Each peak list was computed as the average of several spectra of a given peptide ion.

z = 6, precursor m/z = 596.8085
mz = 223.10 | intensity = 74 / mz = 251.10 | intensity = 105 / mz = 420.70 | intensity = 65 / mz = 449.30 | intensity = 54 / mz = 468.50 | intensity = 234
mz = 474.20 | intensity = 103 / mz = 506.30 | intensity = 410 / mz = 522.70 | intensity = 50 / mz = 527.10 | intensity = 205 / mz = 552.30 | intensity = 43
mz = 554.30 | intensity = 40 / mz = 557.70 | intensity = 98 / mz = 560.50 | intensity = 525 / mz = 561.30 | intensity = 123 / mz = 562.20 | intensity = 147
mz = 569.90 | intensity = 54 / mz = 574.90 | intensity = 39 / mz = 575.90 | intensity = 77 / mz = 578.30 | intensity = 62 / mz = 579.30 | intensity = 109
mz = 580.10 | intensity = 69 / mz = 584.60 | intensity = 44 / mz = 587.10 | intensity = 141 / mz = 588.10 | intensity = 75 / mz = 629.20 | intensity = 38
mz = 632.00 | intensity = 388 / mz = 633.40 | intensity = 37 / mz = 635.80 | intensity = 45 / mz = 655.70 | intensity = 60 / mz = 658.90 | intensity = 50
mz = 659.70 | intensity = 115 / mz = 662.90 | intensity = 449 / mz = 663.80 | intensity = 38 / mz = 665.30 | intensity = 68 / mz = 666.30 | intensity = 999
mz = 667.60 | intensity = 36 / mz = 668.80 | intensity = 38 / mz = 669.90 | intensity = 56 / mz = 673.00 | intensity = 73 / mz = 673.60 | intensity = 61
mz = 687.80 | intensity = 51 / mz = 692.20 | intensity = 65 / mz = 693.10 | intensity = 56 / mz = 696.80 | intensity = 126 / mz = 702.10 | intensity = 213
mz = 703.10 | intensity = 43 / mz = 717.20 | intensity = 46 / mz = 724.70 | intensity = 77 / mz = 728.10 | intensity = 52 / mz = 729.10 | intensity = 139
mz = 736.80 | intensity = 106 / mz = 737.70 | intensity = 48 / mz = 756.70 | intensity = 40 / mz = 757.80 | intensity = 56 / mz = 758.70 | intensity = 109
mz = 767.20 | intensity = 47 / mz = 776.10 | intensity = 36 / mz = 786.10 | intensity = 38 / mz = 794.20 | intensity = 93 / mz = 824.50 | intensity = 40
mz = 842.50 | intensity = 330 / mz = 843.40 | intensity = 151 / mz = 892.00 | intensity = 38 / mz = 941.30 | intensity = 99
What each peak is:
758.70  y14 2+
560.50  y15 3+
632.00  y17 3+
251.10  b2
552.30  b4
665.30  b5
794.20  b6
941.30  b7
736.80  b12 2+
842.50  b14 2+
892.00  b15 2+
223.10  a2
702.10  y13 2+ or y19 3+
Proposed sequence: SYWDLEFPHPISPNVDYIGGLHC(+57.02)KPAKPLPK - near certain
PTMs: carbamidomethylation on C23 | Matched intensity: 29% | Bond coverage: 10 of 30 | Organism: Rattus norvegicus | Order not shown by the fragments: S1-Y2, W3-D4, P8-S12, P13-N14, I18-K31

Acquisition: Organism of origin: Rattus norvegicus. Dissociation method: CID. Fragment masses are of low resolution, good to about 0.5 m/z.